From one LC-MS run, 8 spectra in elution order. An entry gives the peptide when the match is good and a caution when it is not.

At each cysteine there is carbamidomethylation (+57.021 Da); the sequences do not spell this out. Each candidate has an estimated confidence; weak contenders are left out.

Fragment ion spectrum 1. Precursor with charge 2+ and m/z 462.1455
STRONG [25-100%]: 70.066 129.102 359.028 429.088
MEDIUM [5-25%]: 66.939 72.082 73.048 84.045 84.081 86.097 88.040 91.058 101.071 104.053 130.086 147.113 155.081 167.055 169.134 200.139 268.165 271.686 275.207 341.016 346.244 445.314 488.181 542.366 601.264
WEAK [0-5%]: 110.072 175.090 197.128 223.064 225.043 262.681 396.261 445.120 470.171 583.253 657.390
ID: unidentified
Neutral mass: 922.276 Da

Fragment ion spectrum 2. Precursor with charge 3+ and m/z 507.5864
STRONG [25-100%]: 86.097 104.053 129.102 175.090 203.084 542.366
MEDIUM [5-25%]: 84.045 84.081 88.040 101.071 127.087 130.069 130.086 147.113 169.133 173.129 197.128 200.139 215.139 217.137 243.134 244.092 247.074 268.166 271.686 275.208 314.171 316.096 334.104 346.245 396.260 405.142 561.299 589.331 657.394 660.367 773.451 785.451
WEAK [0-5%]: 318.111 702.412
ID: no confident match
Neutral mass: 1519.737 Da

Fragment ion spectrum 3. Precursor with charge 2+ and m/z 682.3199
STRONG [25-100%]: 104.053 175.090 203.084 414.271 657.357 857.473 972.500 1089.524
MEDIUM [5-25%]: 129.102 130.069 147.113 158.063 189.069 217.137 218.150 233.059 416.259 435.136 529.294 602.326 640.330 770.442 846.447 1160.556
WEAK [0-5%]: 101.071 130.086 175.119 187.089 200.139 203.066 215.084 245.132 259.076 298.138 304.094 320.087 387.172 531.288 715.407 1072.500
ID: unknown
Neutral mass: 1362.625 Da

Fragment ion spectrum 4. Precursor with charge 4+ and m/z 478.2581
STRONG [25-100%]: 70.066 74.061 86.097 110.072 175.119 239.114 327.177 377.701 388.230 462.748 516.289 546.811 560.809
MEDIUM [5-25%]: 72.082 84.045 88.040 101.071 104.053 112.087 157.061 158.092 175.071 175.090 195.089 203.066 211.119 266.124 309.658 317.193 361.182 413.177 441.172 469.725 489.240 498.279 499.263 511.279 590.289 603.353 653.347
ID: no reliable match
Neutral mass: 1909.003 Da

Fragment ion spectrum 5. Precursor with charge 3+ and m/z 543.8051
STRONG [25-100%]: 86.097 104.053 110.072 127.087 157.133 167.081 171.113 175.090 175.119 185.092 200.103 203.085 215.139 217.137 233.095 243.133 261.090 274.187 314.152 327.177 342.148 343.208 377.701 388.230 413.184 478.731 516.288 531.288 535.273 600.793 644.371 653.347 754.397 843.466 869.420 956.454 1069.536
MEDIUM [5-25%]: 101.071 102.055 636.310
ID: no peptide assigned
Neutral mass: 1628.393 Da
A peptide near this m/z would explain some peaks: EMVAMLSDTHQAAAR (3+, m/z 544.26): y(1) (175.119), b(2) (261.090), y(4) (388.230), y(5) (516.288), y(6) (653.347), y(7) (754.397), y(8) (869.420), y(9) (956.454), y(10) (1069.536)

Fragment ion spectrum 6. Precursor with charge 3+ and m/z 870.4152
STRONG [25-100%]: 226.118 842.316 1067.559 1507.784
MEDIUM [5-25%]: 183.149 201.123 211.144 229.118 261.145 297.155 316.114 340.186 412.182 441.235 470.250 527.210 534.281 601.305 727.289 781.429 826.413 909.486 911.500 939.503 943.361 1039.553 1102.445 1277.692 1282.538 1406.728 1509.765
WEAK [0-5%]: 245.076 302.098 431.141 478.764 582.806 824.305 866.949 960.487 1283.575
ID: none found
Neutral mass: 2608.224 Da

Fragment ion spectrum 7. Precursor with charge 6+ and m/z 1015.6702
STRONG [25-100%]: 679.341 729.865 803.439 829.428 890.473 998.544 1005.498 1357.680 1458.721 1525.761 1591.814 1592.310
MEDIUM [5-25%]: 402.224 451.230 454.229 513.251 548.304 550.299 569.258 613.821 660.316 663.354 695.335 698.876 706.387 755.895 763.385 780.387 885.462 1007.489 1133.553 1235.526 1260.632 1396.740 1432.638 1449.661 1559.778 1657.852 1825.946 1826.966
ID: unknown
Neutral mass: 6087.978 Da

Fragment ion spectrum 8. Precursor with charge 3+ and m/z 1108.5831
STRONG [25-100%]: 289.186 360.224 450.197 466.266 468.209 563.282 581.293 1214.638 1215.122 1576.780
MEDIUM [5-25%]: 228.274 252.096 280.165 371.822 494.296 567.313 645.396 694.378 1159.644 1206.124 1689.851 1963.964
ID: unassigned
Neutral mass: 3322.727 Da

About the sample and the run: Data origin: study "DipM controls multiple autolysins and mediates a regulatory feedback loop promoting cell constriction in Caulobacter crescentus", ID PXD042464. Derived from Caulobacter vibrioides. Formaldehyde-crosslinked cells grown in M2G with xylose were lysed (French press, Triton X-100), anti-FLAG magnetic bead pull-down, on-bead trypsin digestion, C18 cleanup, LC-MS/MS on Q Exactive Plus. Experimental condition: strain: NA1000 derivative; material: cells; extract: anti-FLAG co-immunoprecipitation after formaldehyde crosslinking. enzyme=trypsin. Instrument and fragmentation method: Q Exactive Plus, HCD.